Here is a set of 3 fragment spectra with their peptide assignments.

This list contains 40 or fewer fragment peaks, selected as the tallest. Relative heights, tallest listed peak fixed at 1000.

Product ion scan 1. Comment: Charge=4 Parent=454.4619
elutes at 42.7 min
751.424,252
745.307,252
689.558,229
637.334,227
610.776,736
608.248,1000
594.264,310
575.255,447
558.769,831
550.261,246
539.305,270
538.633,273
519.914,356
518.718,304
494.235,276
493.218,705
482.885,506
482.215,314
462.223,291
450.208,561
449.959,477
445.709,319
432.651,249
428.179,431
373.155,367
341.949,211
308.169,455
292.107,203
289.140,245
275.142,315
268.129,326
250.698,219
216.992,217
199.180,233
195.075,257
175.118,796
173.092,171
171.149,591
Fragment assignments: y1 +R (175.118), y4 +SAC(cam) (493.218), y5 +D (608.248), y6 +H (745.307), y6^2 (373.155), y8^2 +YQ (518.718), y9^2 +L (575.255), y10^2 +A (610.776), y12^3 +SH (482.215), y13^3 +L (519.914), b13^3 (494.235), y7-18^2 (428.179), b5-18^2 (289.140), p-18^4 (449.959), p-17^4 (450.208)
Peptide candidates:
  QELSHALYQHDSAC(cam)R - 99%

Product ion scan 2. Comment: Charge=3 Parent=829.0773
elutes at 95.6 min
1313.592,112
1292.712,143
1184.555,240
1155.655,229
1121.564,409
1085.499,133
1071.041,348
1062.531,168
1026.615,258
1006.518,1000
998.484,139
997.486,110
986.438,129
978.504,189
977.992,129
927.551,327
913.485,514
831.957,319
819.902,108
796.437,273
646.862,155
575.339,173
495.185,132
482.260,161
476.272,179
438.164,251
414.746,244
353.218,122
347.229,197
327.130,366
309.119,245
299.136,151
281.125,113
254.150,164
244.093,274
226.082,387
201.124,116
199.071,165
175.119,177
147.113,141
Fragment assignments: y1 +K (147.113), y3 +SL (347.229), y4 +E (476.272), y5 +V (575.339), y8^2 +PGV (414.746), y9 +V (927.551), y10 +V (1026.615), y11 +E (1155.655), y12 +H (1292.712), y12^2 (646.862), y15^2 +GLE (796.437), y16^2 +A (831.957), y17^2 +Y (913.485), y19^2 +GE (1006.518), y20^2 +E (1071.041), y21^2 +T (1121.564), b2 +EN (244.093), y20-17^2 (1062.531), b2-18 (226.082), b3-18 (327.130), internal SL (201.124), internal VPG (254.150), internal VVPG (353.218), internal PGVVE (482.260)
Peptide candidates:
  ENTEGEYAGLEHEVVPGVVESLK - 99%

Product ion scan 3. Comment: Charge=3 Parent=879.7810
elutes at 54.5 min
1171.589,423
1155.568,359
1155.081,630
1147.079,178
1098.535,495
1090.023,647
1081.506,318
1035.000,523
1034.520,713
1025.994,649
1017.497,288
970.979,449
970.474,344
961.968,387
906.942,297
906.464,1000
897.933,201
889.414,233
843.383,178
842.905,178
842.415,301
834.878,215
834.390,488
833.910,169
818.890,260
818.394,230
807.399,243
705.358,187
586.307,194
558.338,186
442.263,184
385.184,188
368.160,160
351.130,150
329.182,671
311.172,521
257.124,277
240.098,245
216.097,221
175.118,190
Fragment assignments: y1 +R (175.118), y5 (558.338), y8 +GQY (906.464), y9 +Q (1034.520), y10 +H (1171.589), y10^2 (586.307), y14^2 (842.415), y16^2 +QQ (970.474), y18^2 +QQ (1098.535), y19^2 +I (1155.081), b3 +LSQ (329.182), b4 +I (442.263), y9-17 (1017.497), y14-17^2 (833.910), y15-17^2 (897.933), y16-17^2 (961.968), y17-17^2 (1025.994), y18-17^2 (1090.023), b3-18 (311.172), internal SQ (216.097), internal QQ (257.124), internal QQQ (385.184), y16^2+i (970.979)
Peptide candidates:
  LSQIQQQQQQQQHQGQYGNVLR - 90%

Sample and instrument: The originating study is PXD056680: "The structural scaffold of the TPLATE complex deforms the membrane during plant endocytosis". Sample organism: Arabidopsis thaliana. Enzyme: trypsin.